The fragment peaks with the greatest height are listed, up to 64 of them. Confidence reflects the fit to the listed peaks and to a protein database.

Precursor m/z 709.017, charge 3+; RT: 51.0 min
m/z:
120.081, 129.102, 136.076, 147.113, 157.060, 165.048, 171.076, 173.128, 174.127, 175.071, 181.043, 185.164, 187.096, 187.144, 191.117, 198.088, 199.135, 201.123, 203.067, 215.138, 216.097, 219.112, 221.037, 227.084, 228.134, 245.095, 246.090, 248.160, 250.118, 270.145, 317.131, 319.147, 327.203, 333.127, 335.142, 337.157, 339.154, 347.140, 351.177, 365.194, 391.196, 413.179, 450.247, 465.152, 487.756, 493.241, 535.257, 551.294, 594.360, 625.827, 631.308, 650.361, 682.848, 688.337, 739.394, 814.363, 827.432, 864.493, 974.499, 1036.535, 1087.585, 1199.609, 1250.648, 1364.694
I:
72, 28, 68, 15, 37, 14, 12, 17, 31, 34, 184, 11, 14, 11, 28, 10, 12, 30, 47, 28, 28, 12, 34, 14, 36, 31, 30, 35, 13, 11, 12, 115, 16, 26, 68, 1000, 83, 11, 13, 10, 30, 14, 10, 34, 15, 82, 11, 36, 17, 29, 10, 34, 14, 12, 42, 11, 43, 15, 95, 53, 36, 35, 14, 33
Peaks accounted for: 147.113 (y1 +K), 248.160 (y2 +T), 827.432 (y7), 974.499 (y8 +F), 487.756 (y8²⁺), 1087.585 (y9 +I), 1250.648 (y10 +Y), 625.827 (y10²⁺), 1364.694 (y11 +N), 682.848 (y11²⁺), 739.394 (y12²⁺ +L), 203.067 (b2 +SD), 129.102 (y1-H2O), 175.071 (a2), 120.081 (Imm-F), 136.076 (Imm-Y)
Top candidate: SDMNTVLNYIFSH[Carbamidomethyl]AQVTK (confidence 70%); else something else (confidence 30%)
Neutral mass: 2124.029 Da

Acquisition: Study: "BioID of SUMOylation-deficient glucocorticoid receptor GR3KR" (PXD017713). The biological material was derived from Homo sapiens. Sample conditions: strain: Flp-In 293 T-REx; material: cells; genotype: BirA*-GR3KR SUMOylation-deficient glucocorticoid receptor (K277,293,703R), tetracycline-inducible; treatment: vehicle (ethanol); time: 6 h; extract: Strep-Tactin biotin pull-down. Protein digestion was performed with trypsin. Fragment spectra were generated by HCD and measured on LTQ Orbitrap Elite.